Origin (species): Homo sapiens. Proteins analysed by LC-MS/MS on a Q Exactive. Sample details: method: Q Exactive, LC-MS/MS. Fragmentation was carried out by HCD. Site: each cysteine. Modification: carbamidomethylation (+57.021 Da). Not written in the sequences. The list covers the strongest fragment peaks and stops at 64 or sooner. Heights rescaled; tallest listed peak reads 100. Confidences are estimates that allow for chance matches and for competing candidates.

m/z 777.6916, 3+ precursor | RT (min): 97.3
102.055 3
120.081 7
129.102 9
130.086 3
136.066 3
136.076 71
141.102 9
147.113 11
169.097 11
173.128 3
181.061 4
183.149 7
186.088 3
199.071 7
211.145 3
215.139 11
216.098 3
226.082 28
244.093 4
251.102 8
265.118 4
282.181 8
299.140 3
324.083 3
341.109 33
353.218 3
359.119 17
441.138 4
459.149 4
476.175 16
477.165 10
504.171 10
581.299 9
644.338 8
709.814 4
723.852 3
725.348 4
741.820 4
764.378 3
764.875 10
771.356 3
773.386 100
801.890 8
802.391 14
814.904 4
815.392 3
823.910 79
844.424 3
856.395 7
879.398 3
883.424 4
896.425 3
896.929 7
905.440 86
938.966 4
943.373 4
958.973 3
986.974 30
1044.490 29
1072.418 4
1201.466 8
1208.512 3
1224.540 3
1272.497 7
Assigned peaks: 215.14 y2 +PV | 644.34 y6 | 581.30 y10^2 | 773.39 y14^2 | 823.91 y15^2 +T | 905.44 y16^2 +Y | 986.97 y17^2 +Y | 1044.49 y18^2 +D | 244.09 b2 +EN | 359.12 b3 +D | 764.38 y14-H2O^2 | 764.88 y14-NH3^2 | 814.90 y15-H2O^2 | 815.39 y15-NH3^2 | 896.93 y16-NH3^2 | 226.08 b2-H2O | 341.11 b3-H2O | 504.17 b4-H2O | 102.06 a1 | 216.10 a2 | 265.12 YT internal | 120.08 F immonium | 136.08 Y immonium
ID: ENDYYTPTGEFRVDREGSPV - 0.90
Mods: none
Theoretical neutral mass: 2330.0451 Da
Error: +3.4 ppm
Neutral mass: 2330.053 Da